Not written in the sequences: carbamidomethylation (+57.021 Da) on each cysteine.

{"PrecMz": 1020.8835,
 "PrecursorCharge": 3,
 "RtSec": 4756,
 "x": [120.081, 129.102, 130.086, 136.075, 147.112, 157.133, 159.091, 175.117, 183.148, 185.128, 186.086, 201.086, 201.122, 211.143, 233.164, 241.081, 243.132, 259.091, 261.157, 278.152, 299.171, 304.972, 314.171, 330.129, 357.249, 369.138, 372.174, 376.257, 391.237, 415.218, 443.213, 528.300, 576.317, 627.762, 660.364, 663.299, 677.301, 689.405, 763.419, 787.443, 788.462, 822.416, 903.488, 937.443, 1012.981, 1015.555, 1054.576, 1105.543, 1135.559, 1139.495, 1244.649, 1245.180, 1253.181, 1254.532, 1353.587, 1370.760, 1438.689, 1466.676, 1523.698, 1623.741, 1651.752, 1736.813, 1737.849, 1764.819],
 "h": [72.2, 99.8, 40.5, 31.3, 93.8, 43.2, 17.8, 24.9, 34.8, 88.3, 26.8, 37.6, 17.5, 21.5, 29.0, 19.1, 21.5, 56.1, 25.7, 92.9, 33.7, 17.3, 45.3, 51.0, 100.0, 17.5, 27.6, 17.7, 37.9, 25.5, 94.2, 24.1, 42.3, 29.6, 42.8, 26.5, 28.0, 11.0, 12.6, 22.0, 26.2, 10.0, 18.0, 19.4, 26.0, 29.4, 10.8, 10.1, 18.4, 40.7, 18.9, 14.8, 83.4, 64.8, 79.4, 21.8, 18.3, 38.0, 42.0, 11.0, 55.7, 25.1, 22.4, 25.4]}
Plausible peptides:
- LAEELPSLTHLN[Deamidated]LSGNNLKDISTLEPLK (prob. 0.35)
- LAEELPSLTHLNLSGNN[Deamidated]LKDISTLEPLK (prob. 0.25)
- LAEELPSLTHLNLSGN[Deamidated]NLKDISTLEPLK (prob. 0.25)
The peaks do not settle the modification site.
Organism: Mus musculus | Measured neutral mass: 3059.629 Da
Matched peaks (top candidate): y1-H2O at 129.102; y1-NH3 at 130.086; y1 at 147.112; a2 at 157.133; b2 at 185.128; b3 at 314.171; int. AEE at 330.129; y3 at 357.249; int. EEL at 372.174; a4 at 415.218; b4 at 443.213; y9 at 1015.555; y23++ at 1253.181

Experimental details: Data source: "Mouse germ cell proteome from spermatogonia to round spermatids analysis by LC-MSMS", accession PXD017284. Source organism: Mus musculus. Recorded for this sample: material: male germ cells; fraction: fraction 3. Proteolytic enzyme: trypsin. The spectra come from Q Exactive HF, and fragmentation was by HCD.